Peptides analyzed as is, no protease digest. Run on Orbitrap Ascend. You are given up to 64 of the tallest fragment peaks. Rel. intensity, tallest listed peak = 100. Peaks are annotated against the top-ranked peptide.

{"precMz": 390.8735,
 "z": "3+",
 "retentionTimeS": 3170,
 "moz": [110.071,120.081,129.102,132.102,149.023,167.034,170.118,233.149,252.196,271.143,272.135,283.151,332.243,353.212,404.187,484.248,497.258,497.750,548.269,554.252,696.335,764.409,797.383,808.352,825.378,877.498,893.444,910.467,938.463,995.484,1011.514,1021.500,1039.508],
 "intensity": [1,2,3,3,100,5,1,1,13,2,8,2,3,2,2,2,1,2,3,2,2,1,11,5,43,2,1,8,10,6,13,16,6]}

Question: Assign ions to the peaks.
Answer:
| m/z | ion |
|---|---|
| 110.071 | imm. H |
| 132.102 | y(1) |
| 233.149 | y(2) |
| 272.135 | b(2) |
| 283.151 | b(4)(2+) |
| 404.187 | b(6)-H2O(2+) |
| 548.269 | b(4)-NH3 |
| 554.252 | internal HRME |
| 696.335 | b(5) |
| 797.383 | a(6) |
| 808.352 | b(6)-NH3 |
| 825.378 | b(6) |
| 910.467 | a(7) |
| 938.463 | b(7) |
| 1011.514 | a(8) |
| 1021.500 | b(8)-H2O |
| 1039.508 | b(8) |

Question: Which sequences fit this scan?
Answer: RDHRMEITI
ID confidence: 0.99

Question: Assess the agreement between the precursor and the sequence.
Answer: The error is +1.0 ppm, given a calculated m/z of 390.8731.

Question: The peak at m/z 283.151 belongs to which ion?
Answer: The signal at m/z 283.151 corresponds to b(4)(2+), namely the first 4 residues (RDHR), charge 2+.